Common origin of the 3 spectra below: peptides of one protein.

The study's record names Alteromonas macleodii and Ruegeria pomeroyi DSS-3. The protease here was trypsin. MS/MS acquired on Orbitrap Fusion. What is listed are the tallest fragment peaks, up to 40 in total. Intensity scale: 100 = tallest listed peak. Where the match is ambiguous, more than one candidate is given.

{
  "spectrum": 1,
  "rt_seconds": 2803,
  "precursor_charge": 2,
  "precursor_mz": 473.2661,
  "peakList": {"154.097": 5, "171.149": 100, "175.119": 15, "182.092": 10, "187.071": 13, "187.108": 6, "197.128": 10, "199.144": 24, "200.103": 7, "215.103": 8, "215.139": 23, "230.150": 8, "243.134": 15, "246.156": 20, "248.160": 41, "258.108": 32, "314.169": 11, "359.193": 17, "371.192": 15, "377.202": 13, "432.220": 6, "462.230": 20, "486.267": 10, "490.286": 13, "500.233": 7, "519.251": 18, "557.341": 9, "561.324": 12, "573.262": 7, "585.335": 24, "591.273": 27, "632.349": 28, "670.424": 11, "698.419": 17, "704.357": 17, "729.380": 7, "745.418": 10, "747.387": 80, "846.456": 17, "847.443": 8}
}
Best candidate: VVDAALETK (99%)
Labelled peaks: 171.149: a2 | 187.071: internal DA | 187.108: internal VD-CO | 199.144: b2 | 215.103: internal VD | 215.139: internal LE-CO | 230.150: y2-H2O | 243.134: internal LE | 248.160: y2 | 258.108: internal DAA | 314.169: b3 | 359.193: y3-H2O | 371.192: internal DAAL | 377.202: y3 | 490.286: y4 | 561.324: y5 | 729.380: y7-H2O | 747.387: y7 | 846.456: y8

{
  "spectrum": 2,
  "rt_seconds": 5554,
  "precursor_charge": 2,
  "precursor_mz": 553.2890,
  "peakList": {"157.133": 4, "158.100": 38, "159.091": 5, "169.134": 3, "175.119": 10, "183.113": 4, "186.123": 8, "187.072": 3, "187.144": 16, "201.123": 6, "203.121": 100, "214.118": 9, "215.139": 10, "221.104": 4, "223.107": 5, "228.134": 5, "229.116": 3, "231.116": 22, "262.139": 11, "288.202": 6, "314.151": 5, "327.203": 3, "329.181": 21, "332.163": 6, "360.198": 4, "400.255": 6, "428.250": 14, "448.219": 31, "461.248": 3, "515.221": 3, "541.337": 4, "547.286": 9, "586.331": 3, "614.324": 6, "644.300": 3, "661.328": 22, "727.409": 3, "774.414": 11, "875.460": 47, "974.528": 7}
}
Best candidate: MVTINVWDK (99%)
Labelled peaks: 159.091: imm(W) | 183.113: internal VT-H2O | 186.123: internal NV-CO | 187.144: internal TI-CO | 201.123: internal VT | 203.121: a2 | 214.118: internal NV | 215.139: internal TI | 228.134: internal IN | 231.116: b2 | 262.139: y2 | 314.151: b3-H2O | 327.203: internal INV | 329.181: internal TIN | 332.163: b3 | 428.250: internal VTIN | 448.219: y3 | 515.221: internal NVWD | 547.286: y4 | 644.300: y5-NH3 | 661.328: y5 | 774.414: y6 | 875.460: y7 | 974.528: y8

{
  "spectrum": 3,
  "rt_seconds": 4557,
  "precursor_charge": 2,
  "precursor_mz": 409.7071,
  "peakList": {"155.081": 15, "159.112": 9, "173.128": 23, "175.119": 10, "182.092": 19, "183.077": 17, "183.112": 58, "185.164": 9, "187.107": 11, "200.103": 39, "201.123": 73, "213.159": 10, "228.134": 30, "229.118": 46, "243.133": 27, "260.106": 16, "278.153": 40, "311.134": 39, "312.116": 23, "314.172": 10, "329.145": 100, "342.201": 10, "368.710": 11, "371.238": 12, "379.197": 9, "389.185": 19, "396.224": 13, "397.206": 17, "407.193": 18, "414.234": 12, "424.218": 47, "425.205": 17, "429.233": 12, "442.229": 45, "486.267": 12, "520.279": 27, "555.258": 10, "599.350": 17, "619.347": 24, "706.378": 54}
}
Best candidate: QAEIMQV (95%)
Labelled peaks: 182.092: b2-H2O | 183.077: b2-NH3 | 200.103: b2 | 228.134: y2-H2O | 229.118: y2-NH3 | 311.134: b3-H2O | 312.116: b3-NH3 | 314.172: internal AEI | 329.145: b3 | 414.234: a4 | 424.218: b4-H2O | 425.205: b4-NH3 | 442.229: b4 | 555.258: b5-H2O
Probable co-eluting peptide: LSVLEMK/2 at m/z 410.24, with 201.123: b2 | 278.153: y2 | 407.193: y3 | 520.279: y4 | 619.347: y5 | 706.378: y6

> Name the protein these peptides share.
Ribosome-recycling factor (frr, Q5LSV2, Ruegeria pomeroyi).

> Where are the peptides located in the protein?
MVTINVWDK (67-75), VVDAALETK (172-180), QAEIMQV (181-187).

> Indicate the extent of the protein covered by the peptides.
covered=25; length=187 residues; coverage=13%